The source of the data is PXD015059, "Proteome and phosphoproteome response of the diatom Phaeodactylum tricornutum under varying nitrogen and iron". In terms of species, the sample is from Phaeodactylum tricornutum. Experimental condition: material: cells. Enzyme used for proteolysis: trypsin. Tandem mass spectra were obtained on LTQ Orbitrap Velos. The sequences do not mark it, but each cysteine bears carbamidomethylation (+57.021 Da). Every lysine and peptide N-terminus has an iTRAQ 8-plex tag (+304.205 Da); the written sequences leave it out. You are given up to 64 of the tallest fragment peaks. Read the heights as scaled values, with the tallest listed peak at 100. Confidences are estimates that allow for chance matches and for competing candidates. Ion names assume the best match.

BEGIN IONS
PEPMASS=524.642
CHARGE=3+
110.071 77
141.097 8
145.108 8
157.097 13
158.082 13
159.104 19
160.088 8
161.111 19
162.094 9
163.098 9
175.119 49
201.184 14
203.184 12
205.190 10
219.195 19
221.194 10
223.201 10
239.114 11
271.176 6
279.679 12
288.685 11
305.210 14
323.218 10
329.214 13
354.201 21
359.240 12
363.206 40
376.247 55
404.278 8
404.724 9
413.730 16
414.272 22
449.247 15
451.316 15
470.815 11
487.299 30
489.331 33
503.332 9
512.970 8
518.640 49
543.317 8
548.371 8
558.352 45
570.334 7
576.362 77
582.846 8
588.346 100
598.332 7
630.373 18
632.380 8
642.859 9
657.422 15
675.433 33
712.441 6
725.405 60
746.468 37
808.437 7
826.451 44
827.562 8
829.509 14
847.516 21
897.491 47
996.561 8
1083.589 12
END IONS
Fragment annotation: 175.119 y1, 359.240 y3, 487.299 y4, 588.346 y5, 725.405 y6, 363.206 y6++, 826.451 y7, 413.730 y7++, 897.491 y8, 449.247 y8++, 996.561 y9, 1083.589 y10, 376.247 b1, 489.331 b2, 576.362 b3, 675.433 b4, 746.468 b5, 847.516 b6, 543.317 b8++, 642.859 b10++, 271.176 y2-NH3, 570.334 y5-H2O, 354.201 y6-H2O++, 808.437 y7-H2O, 404.724 y7-H2O++, 558.352 b3-H2O, 657.422 b4-H2O, 829.509 b6-H2O, 598.332 b9-H2O++, 548.371 a3, 518.640 parent-H2O+++, 239.114 internal TH, 110.071 imm. H, 305.210 whole tag
Ranked matches:
1. ALSVATHTQAIR, probability 99%
Elemental formula: C61[13C]7H118N21[15N]O20
Monoisotopic mass: 1570.9098 Da
Explained intensity: 74%
Bond coverage: 11 of 11
From protein: PUM-HD domain-containing protein (PTTT1_LOCUS3934, A0A8J9X0I6)
Species: Phaeodactylum tricornutum
Order not fixed by the main ion series: none